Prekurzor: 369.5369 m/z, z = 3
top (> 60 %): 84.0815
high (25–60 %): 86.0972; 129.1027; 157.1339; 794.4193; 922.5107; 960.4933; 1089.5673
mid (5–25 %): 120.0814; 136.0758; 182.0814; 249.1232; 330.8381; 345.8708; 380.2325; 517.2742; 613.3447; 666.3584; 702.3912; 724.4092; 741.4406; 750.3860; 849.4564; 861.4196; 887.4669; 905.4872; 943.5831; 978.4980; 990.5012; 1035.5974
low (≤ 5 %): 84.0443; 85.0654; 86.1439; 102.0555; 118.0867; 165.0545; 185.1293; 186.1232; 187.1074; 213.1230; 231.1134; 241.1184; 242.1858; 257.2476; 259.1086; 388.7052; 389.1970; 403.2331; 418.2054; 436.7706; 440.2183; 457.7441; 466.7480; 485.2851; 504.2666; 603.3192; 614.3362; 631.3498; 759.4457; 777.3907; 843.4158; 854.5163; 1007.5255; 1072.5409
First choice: KEFGKNREV - 0.99
Error: +0.8 ppm; Species: Homo sapiens; Precursor neutral mass: 1105.589 Da
Explained peaks: imm. E-H2O = 84.0443; imm. K-NH3 = 84.0815; imm. E = 102.0555; y1 = 118.0867; imm. F = 120.0814; b2-NH3 = 241.1184; y3 = 403.2331; y4 = 517.2742; y6 = 702.3912; y7 = 849.4564; y8-H2O = 960.4933; y8 = 978.4980

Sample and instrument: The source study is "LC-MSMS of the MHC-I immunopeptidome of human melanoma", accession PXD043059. Biological source: Homo sapiens. Experimental condition: extract: MHC class I immunoprecipitated peptides. The peptides were not produced by a protease digestion step. Acquisition instrument: orbitrap.